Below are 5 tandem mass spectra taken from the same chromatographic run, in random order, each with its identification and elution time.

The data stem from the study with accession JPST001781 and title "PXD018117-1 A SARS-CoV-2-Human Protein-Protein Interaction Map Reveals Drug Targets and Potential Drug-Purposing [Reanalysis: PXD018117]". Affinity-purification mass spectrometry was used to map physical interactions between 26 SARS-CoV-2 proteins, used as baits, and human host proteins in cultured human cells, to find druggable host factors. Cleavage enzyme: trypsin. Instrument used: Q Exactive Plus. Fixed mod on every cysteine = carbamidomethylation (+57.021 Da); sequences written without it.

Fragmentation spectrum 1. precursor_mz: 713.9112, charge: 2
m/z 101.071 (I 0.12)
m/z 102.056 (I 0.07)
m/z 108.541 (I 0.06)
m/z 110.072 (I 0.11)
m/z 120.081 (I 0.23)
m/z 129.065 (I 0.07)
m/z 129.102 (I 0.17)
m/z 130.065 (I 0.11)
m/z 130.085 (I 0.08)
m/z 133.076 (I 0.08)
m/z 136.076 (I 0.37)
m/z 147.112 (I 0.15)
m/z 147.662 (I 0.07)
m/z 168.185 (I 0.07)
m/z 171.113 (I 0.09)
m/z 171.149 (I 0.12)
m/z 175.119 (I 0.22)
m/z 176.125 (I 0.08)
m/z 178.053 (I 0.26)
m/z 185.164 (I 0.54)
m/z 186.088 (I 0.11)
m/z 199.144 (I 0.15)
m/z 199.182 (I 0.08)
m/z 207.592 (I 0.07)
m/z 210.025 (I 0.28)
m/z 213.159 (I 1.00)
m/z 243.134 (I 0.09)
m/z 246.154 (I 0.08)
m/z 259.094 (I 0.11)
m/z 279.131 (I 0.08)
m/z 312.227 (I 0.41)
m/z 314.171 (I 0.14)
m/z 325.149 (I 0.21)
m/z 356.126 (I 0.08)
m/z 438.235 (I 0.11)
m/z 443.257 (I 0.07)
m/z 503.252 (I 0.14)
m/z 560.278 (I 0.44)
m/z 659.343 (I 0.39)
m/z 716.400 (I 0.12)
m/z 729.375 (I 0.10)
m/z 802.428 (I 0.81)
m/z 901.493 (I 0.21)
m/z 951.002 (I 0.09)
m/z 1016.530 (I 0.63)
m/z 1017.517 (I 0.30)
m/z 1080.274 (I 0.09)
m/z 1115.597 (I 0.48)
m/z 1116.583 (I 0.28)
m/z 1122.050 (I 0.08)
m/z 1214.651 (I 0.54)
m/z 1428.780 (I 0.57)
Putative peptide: VLVVDVSPETQLK
Probability correct: 99%
Lower-ranked matches: n/a
What each peak is: Imm-Q at 101.071, Imm-E at 102.056, y1-H2O at 129.102, y1-NH3 at 130.085, y1 at 147.112, int(VV-CO) at 171.149, a2 at 185.164, int(VV) at 199.144, b2 at 213.159, b3 at 312.227, int(VVD) at 314.171, y7 at 802.428, y8 at 901.493, y9 at 1016.530, y10 at 1115.597, y11 at 1214.651
Eluted at 35.7 min

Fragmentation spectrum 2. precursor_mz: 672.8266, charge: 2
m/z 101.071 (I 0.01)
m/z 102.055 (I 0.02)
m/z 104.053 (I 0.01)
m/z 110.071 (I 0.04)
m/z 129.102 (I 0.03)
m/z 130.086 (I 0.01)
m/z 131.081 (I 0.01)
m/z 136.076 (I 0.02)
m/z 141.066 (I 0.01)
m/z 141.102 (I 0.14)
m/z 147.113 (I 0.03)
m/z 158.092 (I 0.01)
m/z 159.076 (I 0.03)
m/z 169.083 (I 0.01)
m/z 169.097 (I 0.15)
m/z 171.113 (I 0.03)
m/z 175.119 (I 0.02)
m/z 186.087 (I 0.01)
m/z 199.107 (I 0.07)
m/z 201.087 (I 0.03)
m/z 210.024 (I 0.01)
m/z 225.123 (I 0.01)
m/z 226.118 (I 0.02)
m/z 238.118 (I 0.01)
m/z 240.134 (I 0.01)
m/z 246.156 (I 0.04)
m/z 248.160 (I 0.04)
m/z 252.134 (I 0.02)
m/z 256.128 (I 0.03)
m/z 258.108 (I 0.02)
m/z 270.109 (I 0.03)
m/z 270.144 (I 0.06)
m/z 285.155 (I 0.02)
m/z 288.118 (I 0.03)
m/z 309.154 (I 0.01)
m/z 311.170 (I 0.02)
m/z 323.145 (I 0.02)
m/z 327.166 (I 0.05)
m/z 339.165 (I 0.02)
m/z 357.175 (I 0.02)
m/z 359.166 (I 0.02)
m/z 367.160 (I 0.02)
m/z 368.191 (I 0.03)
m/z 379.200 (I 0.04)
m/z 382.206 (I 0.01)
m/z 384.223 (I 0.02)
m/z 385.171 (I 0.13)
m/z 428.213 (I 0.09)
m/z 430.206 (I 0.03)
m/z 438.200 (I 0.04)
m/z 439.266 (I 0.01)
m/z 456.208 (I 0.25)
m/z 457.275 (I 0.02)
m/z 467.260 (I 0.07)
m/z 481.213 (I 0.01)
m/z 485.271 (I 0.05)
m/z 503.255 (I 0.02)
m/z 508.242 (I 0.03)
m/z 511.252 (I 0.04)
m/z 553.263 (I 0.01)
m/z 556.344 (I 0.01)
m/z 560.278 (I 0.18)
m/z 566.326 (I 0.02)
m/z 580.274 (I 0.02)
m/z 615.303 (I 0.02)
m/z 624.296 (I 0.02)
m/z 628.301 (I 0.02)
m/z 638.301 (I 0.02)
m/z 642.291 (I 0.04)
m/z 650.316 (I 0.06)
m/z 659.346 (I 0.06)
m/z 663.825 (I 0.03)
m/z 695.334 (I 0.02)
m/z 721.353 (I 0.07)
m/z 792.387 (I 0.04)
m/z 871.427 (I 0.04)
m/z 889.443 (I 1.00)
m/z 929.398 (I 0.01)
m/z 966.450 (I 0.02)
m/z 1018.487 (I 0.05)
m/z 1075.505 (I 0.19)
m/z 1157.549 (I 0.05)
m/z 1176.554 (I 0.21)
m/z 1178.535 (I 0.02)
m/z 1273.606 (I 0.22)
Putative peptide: APTGEPAAAAEMTK
Probability correct: 99%
Lower-ranked matches: n/a
What each peak is: Imm-E at 102.055, Imm-M at 104.053, y1-H2O at 129.102, y1-NH3 at 130.086, int(TG-CO) at 131.081, int(TG-H2O) at 141.066, a2 at 141.102, y1 at 147.113, int(TG) at 159.076, b2 at 169.097, int(PT-CO) at 171.113, int(PT) at 199.107, int(AE) at 201.087, int(PTG-H2O) at 238.118, int(PAA) at 240.134, y2 at 248.160, b3-H2O at 252.134, int(PTG) at 256.128, int(TGE-H2O) at 270.109, b3 at 270.144, int(AAAA) at 285.155, int(TGE) at 288.118, b4-H2O at 309.154, int(PAAA) at 311.170, b4 at 327.166, y3 at 379.200, int(PAAAA) at 382.206, int(PTGE) at 385.171, a5 at 428.213, b5-H2O at 438.200, b5 at 456.208, y4 at 508.242, int(PAAAAE) at 511.252, b6 at 553.263, b7 at 624.296, y13-H2O^2+ at 628.301, y6 at 650.316, parent-H2O^2+ at 663.825, b8 at 695.334, y7 at 721.353, y8 at 792.387, y9-H2O at 871.427, y9 at 889.443, b11 at 966.450, y10 at 1018.487, y11 at 1075.505, y12 at 1176.554, y13 at 1273.606
Eluted at 21.3 min

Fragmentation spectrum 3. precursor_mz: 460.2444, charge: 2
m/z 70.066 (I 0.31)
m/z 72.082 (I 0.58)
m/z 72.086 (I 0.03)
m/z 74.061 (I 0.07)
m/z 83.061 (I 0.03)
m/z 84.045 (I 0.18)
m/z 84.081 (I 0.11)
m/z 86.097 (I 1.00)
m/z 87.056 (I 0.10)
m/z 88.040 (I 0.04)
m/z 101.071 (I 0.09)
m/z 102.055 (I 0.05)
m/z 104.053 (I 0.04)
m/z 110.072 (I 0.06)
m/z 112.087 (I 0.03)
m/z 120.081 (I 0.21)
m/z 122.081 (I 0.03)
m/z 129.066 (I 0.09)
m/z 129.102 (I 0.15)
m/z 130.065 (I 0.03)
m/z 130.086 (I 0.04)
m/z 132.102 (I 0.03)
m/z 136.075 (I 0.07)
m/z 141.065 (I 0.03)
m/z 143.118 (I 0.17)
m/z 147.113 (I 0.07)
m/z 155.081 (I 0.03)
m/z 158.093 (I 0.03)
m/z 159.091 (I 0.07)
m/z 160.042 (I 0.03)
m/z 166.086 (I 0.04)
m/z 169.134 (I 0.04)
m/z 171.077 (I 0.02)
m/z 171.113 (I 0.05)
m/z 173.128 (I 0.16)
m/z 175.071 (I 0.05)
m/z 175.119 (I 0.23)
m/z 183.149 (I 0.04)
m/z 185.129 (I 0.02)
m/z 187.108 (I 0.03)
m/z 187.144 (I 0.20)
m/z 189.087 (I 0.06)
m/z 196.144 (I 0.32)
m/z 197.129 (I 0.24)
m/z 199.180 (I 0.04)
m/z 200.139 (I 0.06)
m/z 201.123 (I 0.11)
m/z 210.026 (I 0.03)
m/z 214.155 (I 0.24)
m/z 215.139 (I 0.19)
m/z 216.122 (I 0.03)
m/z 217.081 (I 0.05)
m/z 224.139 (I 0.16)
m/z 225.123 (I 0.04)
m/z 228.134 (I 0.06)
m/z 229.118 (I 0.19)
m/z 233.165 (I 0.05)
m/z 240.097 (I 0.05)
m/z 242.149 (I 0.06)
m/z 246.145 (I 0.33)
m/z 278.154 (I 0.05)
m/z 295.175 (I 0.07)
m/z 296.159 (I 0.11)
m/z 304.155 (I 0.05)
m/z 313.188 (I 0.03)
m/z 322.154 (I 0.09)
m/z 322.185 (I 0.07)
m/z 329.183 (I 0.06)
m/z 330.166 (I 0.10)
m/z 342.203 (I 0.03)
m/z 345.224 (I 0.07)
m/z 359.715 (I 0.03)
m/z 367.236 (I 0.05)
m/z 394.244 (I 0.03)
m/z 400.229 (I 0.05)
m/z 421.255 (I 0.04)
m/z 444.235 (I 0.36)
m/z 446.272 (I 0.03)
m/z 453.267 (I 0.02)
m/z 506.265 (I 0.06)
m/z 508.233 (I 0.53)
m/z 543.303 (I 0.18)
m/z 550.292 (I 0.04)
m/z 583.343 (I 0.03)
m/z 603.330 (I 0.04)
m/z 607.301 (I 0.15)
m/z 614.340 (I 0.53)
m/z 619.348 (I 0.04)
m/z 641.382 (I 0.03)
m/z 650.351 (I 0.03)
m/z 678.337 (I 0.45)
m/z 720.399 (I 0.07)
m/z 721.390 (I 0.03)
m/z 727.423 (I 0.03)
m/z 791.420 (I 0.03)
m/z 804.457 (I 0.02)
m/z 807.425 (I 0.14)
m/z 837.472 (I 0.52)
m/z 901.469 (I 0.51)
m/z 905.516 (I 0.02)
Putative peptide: QLAVWM(+15.99)R
Probability correct: 99%
Lower-ranked matches: n/a
What each peak is: Imm-V at 72.082, Imm-Q-NH3 at 84.045, Imm-L/I at 86.097, a1 at 101.071, Imm-M at 104.053, Imm-R-NH3 at 112.087, y1-NH3 at 158.093, Imm-W at 159.091, y1 at 175.119, a2 at 214.155, b2-H2O at 224.139, b2-NH3 at 225.123, b2 at 242.149, b3-H2O at 295.175, b3-NH3 at 296.159, y4^2+ at 304.155, b3 at 313.188, y2 at 322.154, b4-H2O at 394.244, y3-CH4SO at 444.235, y3 at 508.233, y4-CH4SO at 543.303, y4 at 607.301, y5-CH4SO at 614.340, y5 at 678.337, y6-CH4SO at 727.423, y6 at 791.420
Eluted at 27.2 min

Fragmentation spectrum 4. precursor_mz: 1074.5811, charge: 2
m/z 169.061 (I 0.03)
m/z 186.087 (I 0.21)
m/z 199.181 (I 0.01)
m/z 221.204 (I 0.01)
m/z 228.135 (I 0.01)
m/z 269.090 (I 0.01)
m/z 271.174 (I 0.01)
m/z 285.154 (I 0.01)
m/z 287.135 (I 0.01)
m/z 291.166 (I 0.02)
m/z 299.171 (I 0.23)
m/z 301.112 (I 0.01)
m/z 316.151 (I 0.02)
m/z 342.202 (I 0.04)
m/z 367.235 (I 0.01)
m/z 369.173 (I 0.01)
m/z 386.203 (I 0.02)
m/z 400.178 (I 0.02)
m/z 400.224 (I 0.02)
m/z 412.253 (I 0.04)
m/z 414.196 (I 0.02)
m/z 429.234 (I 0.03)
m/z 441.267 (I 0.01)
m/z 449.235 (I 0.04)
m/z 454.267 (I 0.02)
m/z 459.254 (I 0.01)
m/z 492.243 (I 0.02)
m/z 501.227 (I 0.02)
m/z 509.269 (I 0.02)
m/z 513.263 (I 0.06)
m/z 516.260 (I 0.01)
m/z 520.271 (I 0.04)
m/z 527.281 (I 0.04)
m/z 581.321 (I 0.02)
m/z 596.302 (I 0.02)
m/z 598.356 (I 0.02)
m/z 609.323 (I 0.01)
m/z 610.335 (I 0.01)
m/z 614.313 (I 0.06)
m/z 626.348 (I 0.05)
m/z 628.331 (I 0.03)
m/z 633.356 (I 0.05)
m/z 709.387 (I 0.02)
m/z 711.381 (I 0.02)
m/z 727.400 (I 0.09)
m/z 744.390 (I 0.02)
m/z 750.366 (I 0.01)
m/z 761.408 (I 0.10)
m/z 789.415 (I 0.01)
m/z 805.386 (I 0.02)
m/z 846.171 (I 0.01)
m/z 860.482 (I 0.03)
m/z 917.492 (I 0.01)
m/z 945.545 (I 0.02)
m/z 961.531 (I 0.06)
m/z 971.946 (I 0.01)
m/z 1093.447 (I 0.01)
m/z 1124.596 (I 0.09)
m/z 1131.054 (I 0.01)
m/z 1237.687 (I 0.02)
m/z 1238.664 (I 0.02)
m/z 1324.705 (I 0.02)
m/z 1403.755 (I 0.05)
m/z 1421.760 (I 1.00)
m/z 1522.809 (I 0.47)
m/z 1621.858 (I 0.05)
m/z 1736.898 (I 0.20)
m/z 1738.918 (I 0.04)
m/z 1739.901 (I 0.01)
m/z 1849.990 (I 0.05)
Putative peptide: GQIIDVTPSLYTVQLAGTSGK
Probability correct: 99%
Lower-ranked matches: n/a
What each peak is: b2-NH3 at 169.061, b2 at 186.087, int(VQ) at 228.135, a3 at 271.174, y3 at 291.166, b3 at 299.171, int(DVT) at 316.151, int(IID) at 342.202, b4 at 412.253, int(IDVT) at 429.234, int(IIDV) at 441.267, y5 at 449.235, int(YTVQ) at 492.243, b5-H2O at 509.269, y6 at 520.271, b5 at 527.281, a6 at 598.356, b6-NH3 at 609.323, y12-H2O^2+ at 610.335, b6 at 626.348, y7 at 633.356, b7-H2O at 709.387, y14^2+ at 711.381, b7 at 727.400, y8-NH3 at 744.390, y8 at 761.408, y9 at 860.482, y10 at 961.531, y11 at 1124.596, y12 at 1237.687, y13 at 1324.705, y14-H2O at 1403.755, y14 at 1421.760, y15 at 1522.809, y16 at 1621.858, y17 at 1736.898, b17-H2O at 1738.918, b17-NH3 at 1739.901, y18 at 1849.990
Eluted at 46.1 min

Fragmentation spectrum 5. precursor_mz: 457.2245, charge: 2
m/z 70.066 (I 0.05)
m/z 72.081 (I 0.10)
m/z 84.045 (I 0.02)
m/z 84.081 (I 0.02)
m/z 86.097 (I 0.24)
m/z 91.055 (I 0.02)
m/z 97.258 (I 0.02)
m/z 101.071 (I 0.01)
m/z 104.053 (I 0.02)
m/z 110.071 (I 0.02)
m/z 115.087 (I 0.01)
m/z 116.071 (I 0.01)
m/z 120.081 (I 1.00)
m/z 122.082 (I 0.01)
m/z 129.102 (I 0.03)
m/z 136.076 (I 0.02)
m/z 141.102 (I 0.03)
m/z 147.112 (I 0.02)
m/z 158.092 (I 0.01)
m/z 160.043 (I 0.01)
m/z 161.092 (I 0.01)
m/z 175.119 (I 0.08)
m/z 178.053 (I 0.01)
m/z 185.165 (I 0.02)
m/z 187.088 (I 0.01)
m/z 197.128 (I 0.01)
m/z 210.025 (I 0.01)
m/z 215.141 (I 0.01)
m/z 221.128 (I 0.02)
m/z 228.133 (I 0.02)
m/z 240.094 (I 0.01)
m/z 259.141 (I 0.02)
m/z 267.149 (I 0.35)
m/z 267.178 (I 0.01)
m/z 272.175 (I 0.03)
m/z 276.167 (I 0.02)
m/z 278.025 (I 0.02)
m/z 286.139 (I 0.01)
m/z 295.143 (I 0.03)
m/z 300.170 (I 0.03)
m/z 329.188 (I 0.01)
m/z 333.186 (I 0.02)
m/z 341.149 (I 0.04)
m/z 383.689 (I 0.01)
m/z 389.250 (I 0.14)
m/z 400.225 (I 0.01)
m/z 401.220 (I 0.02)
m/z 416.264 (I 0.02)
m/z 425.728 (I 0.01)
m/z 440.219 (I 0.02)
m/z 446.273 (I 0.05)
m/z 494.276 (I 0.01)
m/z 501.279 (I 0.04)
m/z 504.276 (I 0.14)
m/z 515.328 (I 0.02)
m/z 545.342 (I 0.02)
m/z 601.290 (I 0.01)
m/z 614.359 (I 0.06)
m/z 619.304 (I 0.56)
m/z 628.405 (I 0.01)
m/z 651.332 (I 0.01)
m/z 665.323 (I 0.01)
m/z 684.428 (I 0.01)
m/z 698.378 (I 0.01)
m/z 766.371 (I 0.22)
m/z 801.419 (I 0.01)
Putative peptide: FFDDLTR
Probability correct: 99%
Lower-ranked matches: n/a
What each peak is: Imm-L/I at 86.097, Imm-F at 120.081, y1-NH3 at 158.092, y1 at 175.119, int(LT-H2O) at 197.128, int(LT) at 215.141, y2-NH3 at 259.141, a2 at 267.149, y2 at 276.167, b2 at 295.143, y6^2+ at 383.689, y3 at 389.250, y4 at 504.276, y5-H2O at 601.290, y5 at 619.304, y6 at 766.371
Eluted at 31.9 min